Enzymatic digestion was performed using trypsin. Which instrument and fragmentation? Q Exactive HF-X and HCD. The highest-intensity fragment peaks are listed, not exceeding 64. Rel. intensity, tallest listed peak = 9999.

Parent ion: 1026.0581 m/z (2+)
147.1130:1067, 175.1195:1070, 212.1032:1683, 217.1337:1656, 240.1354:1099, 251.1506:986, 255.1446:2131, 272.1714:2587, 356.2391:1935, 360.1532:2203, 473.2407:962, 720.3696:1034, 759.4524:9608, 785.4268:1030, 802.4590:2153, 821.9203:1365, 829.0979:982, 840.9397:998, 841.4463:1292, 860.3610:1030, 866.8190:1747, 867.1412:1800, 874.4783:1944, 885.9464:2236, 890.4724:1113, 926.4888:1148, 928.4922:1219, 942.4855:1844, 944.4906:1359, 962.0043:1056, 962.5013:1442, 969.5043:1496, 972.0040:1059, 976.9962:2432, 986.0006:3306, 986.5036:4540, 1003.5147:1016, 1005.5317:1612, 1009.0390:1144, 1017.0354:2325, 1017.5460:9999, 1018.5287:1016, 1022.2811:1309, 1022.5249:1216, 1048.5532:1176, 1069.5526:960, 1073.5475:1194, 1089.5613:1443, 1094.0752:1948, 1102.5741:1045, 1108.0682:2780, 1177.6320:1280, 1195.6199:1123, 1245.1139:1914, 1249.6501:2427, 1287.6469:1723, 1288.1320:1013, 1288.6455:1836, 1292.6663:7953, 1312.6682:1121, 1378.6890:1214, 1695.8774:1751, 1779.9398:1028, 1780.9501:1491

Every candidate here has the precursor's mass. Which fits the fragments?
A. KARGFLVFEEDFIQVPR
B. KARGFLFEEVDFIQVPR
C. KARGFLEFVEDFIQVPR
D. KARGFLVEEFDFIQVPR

Option C: KARGFLEFVEDFIQVPR. Ion matches (b and y): 16 for A, 16 for B, 19 for C and 15 for D.

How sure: near certain, 99%
Assignments:
175.12 y1
255.14 y2-NH3
272.17 y2
356.24 b3
720.37 b12++
759.45 y6
785.43 b7-NH3
802.46 b7
840.94 b14++
841.45 b14++ iso1
874.48 y7
890.47 b15++
926.49 y15++
962.00 y16++
962.50 y16++ iso1
986.50 y8-NH3
1003.51 y8
1017.04 parent-H2O++
1017.55 parent-NH3++
1102.57 y9
1177.63 b10
1249.65 y10
1292.67 b11
1378.69 y11
1695.88 y14
1779.94 b15
1780.95 b15 iso1